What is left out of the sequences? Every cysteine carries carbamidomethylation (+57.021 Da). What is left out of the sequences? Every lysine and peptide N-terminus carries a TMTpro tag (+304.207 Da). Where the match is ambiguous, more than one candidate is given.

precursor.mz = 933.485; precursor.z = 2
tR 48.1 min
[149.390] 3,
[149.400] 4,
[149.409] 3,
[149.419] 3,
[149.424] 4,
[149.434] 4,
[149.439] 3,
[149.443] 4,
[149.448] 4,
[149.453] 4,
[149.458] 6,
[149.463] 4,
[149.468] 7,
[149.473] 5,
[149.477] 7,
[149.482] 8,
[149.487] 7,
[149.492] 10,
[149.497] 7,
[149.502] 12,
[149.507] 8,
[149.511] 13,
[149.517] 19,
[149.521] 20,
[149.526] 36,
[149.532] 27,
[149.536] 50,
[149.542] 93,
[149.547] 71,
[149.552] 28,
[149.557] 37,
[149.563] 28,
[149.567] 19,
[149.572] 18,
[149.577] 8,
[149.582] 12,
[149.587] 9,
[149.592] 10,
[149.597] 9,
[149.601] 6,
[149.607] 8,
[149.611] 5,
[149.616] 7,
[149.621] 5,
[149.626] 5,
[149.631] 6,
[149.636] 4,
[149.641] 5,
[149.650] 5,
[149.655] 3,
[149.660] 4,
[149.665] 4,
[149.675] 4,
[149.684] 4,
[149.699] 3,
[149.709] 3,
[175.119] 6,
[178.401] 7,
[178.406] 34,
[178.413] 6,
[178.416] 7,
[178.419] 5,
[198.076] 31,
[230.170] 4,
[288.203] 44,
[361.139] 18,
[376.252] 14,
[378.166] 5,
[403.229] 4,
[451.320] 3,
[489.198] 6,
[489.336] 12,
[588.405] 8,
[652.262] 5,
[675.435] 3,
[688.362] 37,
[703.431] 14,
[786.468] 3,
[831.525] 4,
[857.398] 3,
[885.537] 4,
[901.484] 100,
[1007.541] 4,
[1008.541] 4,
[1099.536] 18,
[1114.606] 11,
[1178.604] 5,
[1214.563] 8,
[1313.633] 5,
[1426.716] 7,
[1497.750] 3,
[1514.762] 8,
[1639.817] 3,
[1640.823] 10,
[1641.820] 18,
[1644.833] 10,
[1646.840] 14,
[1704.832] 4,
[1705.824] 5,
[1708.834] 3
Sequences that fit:
1. ALVDM(+15.99)VNDGVEDLR (fair)
Explained peaks: 901.484 -> precursor-CH4SO++ | 288.203 -> y2 | 688.362 -> y6 | 1099.536 -> y10-CH4SO | 376.252 -> b1 | 703.431 -> b4 | 489.336 -> b2 | 1114.606 -> b8-CH4SO | 588.405 -> b3 | 1514.762 -> b12-CH4SO | 1214.563 -> y11-CH4SO | 1426.716 -> y13-CH4SO | 175.119 -> y1 | 1313.633 -> y12-CH4SO | 1178.604 -> b8 | 403.229 -> y3 | 885.537 -> b6-CH4SO | 786.468 -> b5-CH4SO | 675.435 -> a4

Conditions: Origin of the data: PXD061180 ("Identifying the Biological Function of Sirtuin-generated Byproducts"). The sample was sourced from Homo sapiens. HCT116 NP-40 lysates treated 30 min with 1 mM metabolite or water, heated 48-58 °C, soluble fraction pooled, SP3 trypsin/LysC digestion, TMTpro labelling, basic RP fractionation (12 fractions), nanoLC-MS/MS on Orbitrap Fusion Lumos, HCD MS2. Sample conditions: strain: HCT116; material: cell lysate; extract: soluble fraction after 48-58 °C heat gradient; multiplexed treatments: water control, O-acetyl-ADP-ribose, ADP-ribose, nicotinamide, NAD, AMP (1 mM each). Protein digestion was performed with trypsin. Fragmentation was carried out by HCD, with Orbitrap Fusion Lumos as the instrument.